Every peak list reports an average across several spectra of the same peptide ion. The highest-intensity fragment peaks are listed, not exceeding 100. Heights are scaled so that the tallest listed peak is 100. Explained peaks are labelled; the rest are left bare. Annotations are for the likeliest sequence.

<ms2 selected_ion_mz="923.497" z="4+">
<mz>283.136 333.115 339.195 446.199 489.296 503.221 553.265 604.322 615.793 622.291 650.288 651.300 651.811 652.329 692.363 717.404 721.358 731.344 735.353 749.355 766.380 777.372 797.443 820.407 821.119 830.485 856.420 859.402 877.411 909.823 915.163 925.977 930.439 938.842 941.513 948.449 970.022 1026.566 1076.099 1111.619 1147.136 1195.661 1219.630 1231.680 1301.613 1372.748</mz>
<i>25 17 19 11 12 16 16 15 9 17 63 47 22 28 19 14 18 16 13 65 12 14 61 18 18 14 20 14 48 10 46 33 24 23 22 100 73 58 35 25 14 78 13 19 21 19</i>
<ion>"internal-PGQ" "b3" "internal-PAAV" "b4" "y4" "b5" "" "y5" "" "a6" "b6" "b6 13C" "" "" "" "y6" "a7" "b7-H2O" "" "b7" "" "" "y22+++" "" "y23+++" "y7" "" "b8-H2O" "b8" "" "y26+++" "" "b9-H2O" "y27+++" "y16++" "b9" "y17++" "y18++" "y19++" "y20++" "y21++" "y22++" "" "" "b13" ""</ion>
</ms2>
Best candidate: TAC[Carbamidomethyl]LGFVQAPGQAPAAVIGGFQLENHLLLLDVDKK
Confidence in the match: secure
Modified residues: carbamidomethylation on C3 | Molecular formula: C167H268N44O48S | Theoretical neutral mass: 3689.9603 Da | Order not shown by the fragments: T1-C3, P10-Q12, G20-L28, V32-K35

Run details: The sample derives from Zea mays. Fragmentation | CID.